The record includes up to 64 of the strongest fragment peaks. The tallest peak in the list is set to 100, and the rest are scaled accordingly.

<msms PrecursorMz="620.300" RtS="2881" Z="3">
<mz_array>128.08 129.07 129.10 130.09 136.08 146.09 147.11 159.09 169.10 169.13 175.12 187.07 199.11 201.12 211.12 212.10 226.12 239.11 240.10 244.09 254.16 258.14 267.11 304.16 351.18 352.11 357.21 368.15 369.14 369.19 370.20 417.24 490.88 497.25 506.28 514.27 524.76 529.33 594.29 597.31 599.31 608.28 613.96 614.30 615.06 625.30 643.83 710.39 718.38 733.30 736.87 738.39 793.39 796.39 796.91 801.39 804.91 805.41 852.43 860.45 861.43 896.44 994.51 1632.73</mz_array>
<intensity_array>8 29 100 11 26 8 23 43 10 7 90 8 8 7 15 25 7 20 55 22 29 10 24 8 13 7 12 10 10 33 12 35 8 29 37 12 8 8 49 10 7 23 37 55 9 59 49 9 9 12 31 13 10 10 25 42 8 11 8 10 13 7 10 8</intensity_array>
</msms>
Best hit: QQEWVNQQREDIER at M+1 (prob. 0.90)
Modifications: none
Theoretical neutral mass: 1856.8765 Da
Explained intensity: 39%
Source protein: Serine/threonine-protein kinase tousled-like 1 (TLK1, Q9UKI8)
Location: 328-341
Species: Homo sapiens
Annotation: 159.09 (W immonium) | 175.12 (y1) | 239.11 (b2-H2O) | 240.10 (b2-NH3) | 304.16 (y2) | 368.15 (b3-H2O) | 369.14 (b3-NH3) | 417.24 (y3) | 594.29 (y9++) | 613.96 (p-H2O+++) | 614.30 (p-NH3+++) | 643.83 (y10++) | 736.87 (y11++) | 801.39 (y12++)

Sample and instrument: In terms of species, the sample is from Homo sapiens. The sample: material: cultured cells; fraction: HILIC fraction 13. Digest: trypsin. Fragmentation by HCD.